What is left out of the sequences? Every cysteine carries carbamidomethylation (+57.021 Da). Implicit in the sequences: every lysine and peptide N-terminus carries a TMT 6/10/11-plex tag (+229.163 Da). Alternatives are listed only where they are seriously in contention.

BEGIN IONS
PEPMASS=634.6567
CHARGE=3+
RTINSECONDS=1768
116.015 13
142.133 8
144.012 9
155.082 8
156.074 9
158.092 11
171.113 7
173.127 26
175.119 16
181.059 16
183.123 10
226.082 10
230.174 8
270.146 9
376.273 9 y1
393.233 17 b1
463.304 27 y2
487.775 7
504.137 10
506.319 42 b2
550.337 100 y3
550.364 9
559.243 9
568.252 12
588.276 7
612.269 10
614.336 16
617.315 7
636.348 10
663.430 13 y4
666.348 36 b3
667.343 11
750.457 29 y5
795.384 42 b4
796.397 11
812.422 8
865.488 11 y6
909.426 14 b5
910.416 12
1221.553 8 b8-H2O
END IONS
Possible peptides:
1) YICENQDSISSK, 0.99
Error: -6.5 ppm
Share of listed intensity explained: 53%
Backbone bonds with an ion: 11 of 11
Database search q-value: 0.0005
Protein: Albumin (ALB, P02768)
Neutral mass: 1900.948 Da
Residues whose order the peaks leave open: none

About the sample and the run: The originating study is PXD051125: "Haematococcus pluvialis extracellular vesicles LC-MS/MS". Conditions of this sample: organism: Haematococcus pluvialis; material: extracellular vesicles from culture medium; treatment: high light (350 µmol/m2/s) and sodium acetate (45 mM) stress; extract: exosome protein extraction kit, tryptic peptides; method: TMT labelling, HPLC fractionation, LC-MS/MS. Proteins were cut into peptides with trypsin.